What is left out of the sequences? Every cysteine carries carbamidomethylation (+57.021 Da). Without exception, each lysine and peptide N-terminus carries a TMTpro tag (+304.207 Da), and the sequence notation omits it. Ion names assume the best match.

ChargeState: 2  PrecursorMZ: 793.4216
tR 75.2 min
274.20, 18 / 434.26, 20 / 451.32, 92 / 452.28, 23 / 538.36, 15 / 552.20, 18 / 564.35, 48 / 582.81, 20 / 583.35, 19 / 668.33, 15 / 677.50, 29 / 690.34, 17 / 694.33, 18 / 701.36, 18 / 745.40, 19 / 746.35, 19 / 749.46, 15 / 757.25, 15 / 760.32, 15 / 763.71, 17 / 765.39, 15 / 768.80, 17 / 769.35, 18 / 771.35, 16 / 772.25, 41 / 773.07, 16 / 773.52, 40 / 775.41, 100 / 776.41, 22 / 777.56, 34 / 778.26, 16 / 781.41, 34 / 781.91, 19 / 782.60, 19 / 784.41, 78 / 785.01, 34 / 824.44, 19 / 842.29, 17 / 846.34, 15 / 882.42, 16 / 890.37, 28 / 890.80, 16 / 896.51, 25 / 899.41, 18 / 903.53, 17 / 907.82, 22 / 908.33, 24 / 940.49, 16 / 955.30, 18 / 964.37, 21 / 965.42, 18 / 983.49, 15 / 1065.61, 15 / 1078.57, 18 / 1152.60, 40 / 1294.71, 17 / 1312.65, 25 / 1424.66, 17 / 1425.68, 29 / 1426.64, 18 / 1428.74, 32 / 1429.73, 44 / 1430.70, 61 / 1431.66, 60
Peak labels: 274.20 y2, 434.26 b1, 668.33 b3, 690.34 y6, 769.35 a4, 771.35 y7-H2O, 784.41 p-H2O^2, 896.51 b5, 983.49 b6, 1065.61 y9, 1078.57 b7-H2O, 1152.60 y10, 1294.71 b9-H2O, 1312.65 b9
Rank 1: ESFEVSLSEVR
ID confidence: secure, 98%
Monoisotopic mass: 1584.8320 Da; Mass error: -2.1 ppm; Intensity explained: 20%; Cleavages seen: 6 of 10; Species: Homo sapiens; Observed mass: 1584.829 Da

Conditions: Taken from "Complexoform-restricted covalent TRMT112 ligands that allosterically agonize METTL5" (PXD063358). Sample from Homo sapiens. Ramos cells treated with competitors (50 µM, 3 h) then alkyne probes (10 µM, 1 h); lysate click-conjugated to biotin-azide, streptavidin-enriched, on-bead trypsin digest, TMT labelled, fractionated; C18 nanoLC, Orbitrap MS3-based TMT quantification. Conditions of this sample: strain: Ramos; material: cells; extract: streptavidin enrichment of probe-labelled proteins (protein-directed ABPP); method: TMT multiplex, MS3, Orbitrap; multiplexed conditions: DMSO or competitors FWG-1A, FWG-1B, FWG-2A, FWG-2B (50 µM, 3 h) followed by alkyne probes FWG-3A, FWG-3B, FWG-4A, FWG-4B (10 µM, 1 h); fraction: 05. Proteins were digested with trypsin. Fragmentation technique: CID. Fragments were measured at unit resolution, so match them within 0.5 m/z.